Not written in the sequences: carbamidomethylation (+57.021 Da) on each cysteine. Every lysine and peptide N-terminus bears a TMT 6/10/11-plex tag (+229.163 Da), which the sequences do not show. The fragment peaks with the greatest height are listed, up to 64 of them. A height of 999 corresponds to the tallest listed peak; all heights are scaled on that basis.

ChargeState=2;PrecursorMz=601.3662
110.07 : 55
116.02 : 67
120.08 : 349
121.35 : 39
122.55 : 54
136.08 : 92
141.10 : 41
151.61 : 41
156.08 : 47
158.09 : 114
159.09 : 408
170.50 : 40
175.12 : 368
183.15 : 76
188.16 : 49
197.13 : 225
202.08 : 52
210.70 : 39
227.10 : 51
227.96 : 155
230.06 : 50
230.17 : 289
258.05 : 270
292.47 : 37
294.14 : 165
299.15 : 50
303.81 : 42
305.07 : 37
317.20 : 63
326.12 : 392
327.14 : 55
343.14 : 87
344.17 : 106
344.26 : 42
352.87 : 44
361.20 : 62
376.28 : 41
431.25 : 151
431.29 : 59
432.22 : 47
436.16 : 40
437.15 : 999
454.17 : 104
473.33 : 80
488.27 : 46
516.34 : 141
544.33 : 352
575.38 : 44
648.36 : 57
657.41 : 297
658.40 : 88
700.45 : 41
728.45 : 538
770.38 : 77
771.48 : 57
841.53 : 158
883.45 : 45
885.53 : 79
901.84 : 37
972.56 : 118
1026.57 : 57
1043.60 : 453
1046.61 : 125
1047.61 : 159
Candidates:
* SNILALWR [99%]
Formula: C53[13C]4H93N14[15N]O13 | Precursor mass error: -0.3 ppm | Intensity explained: 38% | Bond coverage: 7 of 7 | Protein: Glycine--tRNA ligase (GlyRS, Q9VUK8) | Position in protein: 191-198 | Precursor neutral mass: 1200.718 Da | Order not fixed by the main ion series: none
Marked peaks: 175.12 [y1]; 361.20 [y2]; 658.40 [y5]; 771.48 [y6]; 885.53 [y7]; 317.20 [b1]; 431.25 [b2]; 544.33 [b3]; 657.41 [b4]; 728.45 [b5]; 841.53 [b6]; 158.09 [y1-17]; 344.17 [y2-17]; 516.34 [a3]; 159.09 [immonium W]; 230.17 [intact tag]

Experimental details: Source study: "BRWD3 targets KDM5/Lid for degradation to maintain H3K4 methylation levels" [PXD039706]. The sample analysed here came from Drosophila melanogaster. Conditions of this sample: material: embryos; time: 18-24 h after egg laying; extract: anti-HA immunoprecipitation; mixed conditions: BRWD3-HA IP and Oregon-R control IP, 3 replicates each. The protease here was trypsin. Note that the data were acquired on Orbitrap Fusion with HCD fragmentation.